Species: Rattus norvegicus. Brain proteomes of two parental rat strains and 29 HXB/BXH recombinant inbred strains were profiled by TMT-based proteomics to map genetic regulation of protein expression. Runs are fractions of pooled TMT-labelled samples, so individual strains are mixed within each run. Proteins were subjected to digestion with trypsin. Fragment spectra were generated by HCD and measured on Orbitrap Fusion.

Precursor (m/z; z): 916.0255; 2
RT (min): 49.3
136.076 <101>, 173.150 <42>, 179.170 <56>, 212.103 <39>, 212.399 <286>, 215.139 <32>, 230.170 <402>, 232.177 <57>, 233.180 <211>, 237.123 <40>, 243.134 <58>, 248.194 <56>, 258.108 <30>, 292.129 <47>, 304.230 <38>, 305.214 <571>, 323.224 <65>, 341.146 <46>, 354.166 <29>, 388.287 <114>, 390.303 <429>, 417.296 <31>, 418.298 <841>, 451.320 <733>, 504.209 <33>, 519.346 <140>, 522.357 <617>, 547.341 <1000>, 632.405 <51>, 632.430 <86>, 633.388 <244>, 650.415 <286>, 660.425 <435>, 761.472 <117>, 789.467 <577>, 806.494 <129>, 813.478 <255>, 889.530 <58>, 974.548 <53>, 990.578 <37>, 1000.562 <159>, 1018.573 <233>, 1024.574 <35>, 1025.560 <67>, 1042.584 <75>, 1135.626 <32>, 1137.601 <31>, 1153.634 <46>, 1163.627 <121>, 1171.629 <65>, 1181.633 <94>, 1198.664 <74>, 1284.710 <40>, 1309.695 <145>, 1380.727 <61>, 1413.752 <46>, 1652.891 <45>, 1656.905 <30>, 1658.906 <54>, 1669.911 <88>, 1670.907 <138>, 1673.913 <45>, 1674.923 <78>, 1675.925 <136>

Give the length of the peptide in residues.
Peptide length = 10 residues.

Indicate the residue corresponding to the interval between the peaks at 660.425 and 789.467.
The interval measures 129.042 and matches glutamate (E), residue mass 129.043.

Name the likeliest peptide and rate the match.
[TMTpro]-LELEQTYQAK[TMTpro]
P(correct): 99%

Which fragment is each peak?
y1 451.32 | y2 522.36 | y3 650.42 | y4 813.48 | y6 1042.58 | y7 1171.63 | y8 1284.71 | y9 1413.75 | b1 418.30 | b2 547.34 | b3 660.43 | b4 789.47 | b6 1018.57 | b7 1181.63 | b8 1309.70 | b9 1380.73 | y3-H2O 632.41 | y3-NH3 633.39 | y6-H2O 1024.57 | y6-NH3 1025.56 | b6-H2O 1000.56 | b7-H2O 1163.63 | a1 390.30 | a2 519.35 | a3 632.43 | a4 761.47 | a6 990.58 | a7 1153.63 | int. EL-CO 215.14 | int. EL 243.13 | int. EQ 258.11 | int. YQ 292.13 | immonium Y 136.08 | intact tag 305.21

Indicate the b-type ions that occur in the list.
b1, b2, b3, b4, b6, b7, b8 and b9.

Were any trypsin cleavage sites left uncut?
None.

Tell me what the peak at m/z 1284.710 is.
It is y8 at m/z 1284.710: the last 8 residues (LEQTYQAK), charge 1+.